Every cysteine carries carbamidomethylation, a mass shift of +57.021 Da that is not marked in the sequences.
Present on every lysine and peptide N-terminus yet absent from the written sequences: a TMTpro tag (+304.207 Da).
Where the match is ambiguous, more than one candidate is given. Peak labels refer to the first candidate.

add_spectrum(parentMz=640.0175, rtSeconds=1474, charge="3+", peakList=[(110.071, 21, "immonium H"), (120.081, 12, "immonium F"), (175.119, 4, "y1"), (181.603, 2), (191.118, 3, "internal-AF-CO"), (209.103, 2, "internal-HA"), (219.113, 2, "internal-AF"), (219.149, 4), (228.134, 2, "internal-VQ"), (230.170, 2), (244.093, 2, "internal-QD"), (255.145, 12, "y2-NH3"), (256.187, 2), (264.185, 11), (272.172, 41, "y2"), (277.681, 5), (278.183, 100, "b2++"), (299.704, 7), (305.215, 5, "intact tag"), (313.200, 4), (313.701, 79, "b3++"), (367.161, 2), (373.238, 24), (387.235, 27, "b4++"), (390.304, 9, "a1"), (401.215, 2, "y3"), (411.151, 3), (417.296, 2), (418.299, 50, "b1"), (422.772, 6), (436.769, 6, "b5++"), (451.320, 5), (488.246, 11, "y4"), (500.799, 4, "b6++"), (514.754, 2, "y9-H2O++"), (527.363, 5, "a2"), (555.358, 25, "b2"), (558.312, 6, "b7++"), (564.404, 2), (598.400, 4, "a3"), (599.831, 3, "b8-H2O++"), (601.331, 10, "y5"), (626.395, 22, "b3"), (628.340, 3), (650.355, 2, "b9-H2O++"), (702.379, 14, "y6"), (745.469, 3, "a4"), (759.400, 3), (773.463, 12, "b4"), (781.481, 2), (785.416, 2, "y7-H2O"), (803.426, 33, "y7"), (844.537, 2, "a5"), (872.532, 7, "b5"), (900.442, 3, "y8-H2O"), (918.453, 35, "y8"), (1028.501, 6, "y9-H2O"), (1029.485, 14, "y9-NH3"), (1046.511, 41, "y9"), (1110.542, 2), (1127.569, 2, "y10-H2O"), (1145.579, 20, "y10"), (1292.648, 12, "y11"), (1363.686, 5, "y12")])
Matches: {"IHAFVQDTTLSEPR": "confident, 99%"}
PTMs: only the fixed ones; Molecular formula: C79[13C]7H137N21[15N]2O26; Calculated monoisotopic mass: 1917.0281 Da; Precursor mass error: +1.4 ppm; Explained intensity: 88%; Bond coverage: 13 of 13; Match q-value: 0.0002; Taxon: Mus musculus

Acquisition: Sample source (organism): Mus musculus. Sample details: multiplex: pooled TMTpro-16plex channels of mixed experimental conditions. Proteins were digested with trypsin. Instrument and fragmentation method: Orbitrap Eclipse, HCD.